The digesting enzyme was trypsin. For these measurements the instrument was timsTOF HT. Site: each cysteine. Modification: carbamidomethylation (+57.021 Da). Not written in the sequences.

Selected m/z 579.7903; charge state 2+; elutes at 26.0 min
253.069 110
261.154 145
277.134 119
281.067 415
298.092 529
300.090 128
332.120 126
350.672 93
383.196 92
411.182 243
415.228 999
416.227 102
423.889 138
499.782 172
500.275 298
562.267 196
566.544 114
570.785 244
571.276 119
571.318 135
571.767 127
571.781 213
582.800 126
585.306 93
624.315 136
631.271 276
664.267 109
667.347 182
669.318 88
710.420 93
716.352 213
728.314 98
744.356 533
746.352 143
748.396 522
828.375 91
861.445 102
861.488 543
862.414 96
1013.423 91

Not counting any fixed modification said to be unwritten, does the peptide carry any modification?
No, nothing to report.

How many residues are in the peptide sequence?
10 amino acid residues.

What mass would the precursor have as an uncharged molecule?
Mass (neutral) 1157.566 Da, computed as (m/z − 1.00728) × 2.

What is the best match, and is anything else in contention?
1. CHLGYIPNGK: 99%

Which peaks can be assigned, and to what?
b2 298.092, b3 411.182, y4 415.228, y9++ 499.782, p-H2O++ 570.785, p-NH3++ 571.276, b5 631.271, b6 744.356, y7 748.396, y8 861.488